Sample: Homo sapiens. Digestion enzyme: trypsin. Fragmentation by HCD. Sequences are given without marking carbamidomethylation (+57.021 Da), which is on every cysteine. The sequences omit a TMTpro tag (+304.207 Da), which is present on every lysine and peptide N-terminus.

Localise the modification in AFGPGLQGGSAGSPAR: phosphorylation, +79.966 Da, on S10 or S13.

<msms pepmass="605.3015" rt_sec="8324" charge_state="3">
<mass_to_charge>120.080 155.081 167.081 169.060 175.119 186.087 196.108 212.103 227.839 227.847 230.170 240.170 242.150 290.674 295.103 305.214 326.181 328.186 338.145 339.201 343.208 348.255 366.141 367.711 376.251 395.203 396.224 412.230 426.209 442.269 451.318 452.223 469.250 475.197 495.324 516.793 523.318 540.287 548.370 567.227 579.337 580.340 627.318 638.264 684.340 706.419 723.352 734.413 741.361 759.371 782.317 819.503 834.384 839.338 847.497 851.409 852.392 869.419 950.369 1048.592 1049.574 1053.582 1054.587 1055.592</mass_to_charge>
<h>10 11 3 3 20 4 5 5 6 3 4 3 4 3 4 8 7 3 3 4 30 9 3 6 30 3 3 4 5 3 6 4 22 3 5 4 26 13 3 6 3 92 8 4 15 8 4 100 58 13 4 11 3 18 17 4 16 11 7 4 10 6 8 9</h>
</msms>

Ion(s) y5 at 567.227 and y6 at 638.264: match for S13, no match for S10. Localized to S13: AFGPGLQGGSAGS(+79.97)PAR.

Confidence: confident
Explained peaks: 734.413 is b5, 580.340 is b3, 741.361 is y9-H3PO4, 376.251 is b1, 343.208 is y3, 523.318 is b2, 469.250 is y5-H3PO4, 175.119 is y1, 839.338 is y9, 847.497 is b6, 684.340 is y8-H3PO4, 540.287 is y6-H3PO4, 819.503 is a6, 155.081 is internal-GP, 869.419 is y10-H3PO4, 120.080 is F immonium, 348.255 is a1, 627.318 is y7-H3PO4, 706.419 is a5, 305.214 is tag ion, 950.369 is y10-NH3, 326.181 is y3-NH3, 567.227 is y5, 212.103 is internal-GPG, 495.324 is a2, 412.230 is y4-H3PO4, 782.317 is y8, 638.264 is y6, 186.087 is internal-QG, 242.150 is internal-LQ, 396.224 is internal-PGLQ, 475.197 is y10-H2O^2